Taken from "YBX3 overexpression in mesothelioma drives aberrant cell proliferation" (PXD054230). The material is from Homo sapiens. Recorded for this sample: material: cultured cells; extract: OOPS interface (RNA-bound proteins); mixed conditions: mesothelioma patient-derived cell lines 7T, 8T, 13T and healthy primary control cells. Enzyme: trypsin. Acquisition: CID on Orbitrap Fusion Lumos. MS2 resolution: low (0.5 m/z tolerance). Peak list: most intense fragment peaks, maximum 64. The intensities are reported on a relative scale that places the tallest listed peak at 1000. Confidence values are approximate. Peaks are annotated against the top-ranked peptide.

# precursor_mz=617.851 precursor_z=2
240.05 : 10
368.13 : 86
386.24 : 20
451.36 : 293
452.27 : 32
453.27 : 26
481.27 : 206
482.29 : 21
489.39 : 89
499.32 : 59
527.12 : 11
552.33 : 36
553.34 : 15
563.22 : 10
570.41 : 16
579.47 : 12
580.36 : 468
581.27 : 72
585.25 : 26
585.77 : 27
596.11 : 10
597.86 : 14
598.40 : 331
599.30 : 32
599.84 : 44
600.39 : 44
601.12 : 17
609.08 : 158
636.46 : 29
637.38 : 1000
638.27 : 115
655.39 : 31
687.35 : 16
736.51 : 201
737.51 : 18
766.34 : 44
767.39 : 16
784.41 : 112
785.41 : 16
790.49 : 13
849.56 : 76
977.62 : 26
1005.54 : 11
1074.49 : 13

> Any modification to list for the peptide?
The answer is yes: a TMTpro tag on K8.

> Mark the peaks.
{"b(3)-H2O": 368.13, "b(3)": 386.24, "y(1)": 451.36, "y(1) iso1": 452.27, "b(4)-H2O": 481.27, "y(6)++": 489.39, "b(4)": 499.32, "y(2)": 580.36, "b(5)": 598.40, "b(5) iso1": 599.30, "prec-H2O++": 609.08, "y(3)": 637.38, "y(3) iso1": 638.27, "b(6)": 655.39, "y(4)": 736.51, "y(4) iso1": 737.51, "b(7)-H2O": 766.34, "b(7)": 784.41, "b(7) iso1": 785.41, "y(5)": 849.56, "y(6)": 977.62}

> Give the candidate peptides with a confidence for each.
{"EQQLVGEK[TMTpro]": "99%"}

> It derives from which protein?
Dystroglycan 1 (DAG1, Q14118), residues 542 to 549.